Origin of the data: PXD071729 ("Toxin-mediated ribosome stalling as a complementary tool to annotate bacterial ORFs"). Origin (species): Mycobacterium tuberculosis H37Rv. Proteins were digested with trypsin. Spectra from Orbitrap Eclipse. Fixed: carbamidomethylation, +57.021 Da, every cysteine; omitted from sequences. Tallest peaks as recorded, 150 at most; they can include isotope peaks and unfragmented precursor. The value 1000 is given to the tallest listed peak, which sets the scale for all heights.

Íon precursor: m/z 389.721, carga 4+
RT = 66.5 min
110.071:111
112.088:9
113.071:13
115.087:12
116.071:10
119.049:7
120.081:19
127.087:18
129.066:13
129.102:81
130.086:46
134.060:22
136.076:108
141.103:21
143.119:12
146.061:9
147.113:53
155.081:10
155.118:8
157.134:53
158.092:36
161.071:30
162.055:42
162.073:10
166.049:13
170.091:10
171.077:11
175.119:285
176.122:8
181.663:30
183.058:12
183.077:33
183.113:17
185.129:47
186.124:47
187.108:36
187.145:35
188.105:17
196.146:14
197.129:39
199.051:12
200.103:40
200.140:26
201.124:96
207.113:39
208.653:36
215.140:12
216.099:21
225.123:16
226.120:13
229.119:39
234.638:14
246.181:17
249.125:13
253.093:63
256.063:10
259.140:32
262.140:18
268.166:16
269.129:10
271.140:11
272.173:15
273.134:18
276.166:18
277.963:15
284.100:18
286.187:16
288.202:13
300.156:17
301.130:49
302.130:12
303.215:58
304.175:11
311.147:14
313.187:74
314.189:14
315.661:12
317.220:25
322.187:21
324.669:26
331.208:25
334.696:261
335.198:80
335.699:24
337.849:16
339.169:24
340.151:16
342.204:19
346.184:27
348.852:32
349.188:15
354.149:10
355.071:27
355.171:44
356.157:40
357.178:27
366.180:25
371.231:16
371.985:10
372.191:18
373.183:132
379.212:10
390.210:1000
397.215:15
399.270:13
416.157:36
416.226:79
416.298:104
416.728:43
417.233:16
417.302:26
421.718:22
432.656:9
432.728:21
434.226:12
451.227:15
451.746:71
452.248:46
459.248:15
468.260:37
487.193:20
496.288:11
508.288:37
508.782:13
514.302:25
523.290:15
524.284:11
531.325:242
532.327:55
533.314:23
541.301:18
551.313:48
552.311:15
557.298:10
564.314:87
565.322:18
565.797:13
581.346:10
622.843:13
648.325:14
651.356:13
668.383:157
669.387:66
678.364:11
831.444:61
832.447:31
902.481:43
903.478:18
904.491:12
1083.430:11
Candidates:
1. IAQLDLAYHDIKR [0.99]
Mods: none
Chemical formula: C70H114N20O20
Monoisotopic mass: 1554.8518 Da
Protein: Pup--protein ligase (pafA, P9WNU7)
Protein's organism: Mycobacterium tuberculosis
Neutral mass: 1554.855 Da
Stretches of unproven order: I1-A2
Peak assignments: 110.07 is immonium H, 112.09 is immonium R-NH3, 136.08 is immonium Y, 157.13 is a2, 158.09 is y1-NH3, 175.12 is y1, 176.12 is y1 M+1, 185.13 is b2, 200.10 is internal-AQ, 200.14 is y3-NH3²⁺, 201.12 is internal-LD-CO, 208.65 is y3²⁺, 229.12 is internal-LD, 253.09 is internal-HD, 273.13 is internal-YH-CO, 286.19 is y2-NH3, 300.16 is internal-DLA, 301.13 is internal-YH, 303.22 is y2, 313.19 is b3, 314.19 is b3 M+1, 334.70 is y5²⁺, 335.20 is y5²⁺ M+1, 335.70 is y5²⁺ M+2, 342.20 is internal-LDL, 357.18 is internal-QLD, 366.18 is internal-HDI, 399.27 is y3-NH3, 416.16 is internal-YHD, 416.23 is y6²⁺, 416.30 is y3, 416.73 is y6²⁺ M+1, 417.23 is y6²⁺ M+2, 417.30 is y3 M+1, 451.75 is y7²⁺, 452.25 is y7²⁺ M+1, 487.19 is internal-AYHD, 508.29 is y8²⁺, 514.30 is y4-NH3, 523.29 is b5-H2O, 531.33 is y4, 532.33 is y4 M+1, 541.30 is b5, 565.80 is y9²⁺, 651.36 is y5-NH3, 668.38 is y5, 669.39 is y5 M+1, 831.44 is y6, 832.45 is y6 M+1, 902.48 is y7, 903.48 is y7 M+1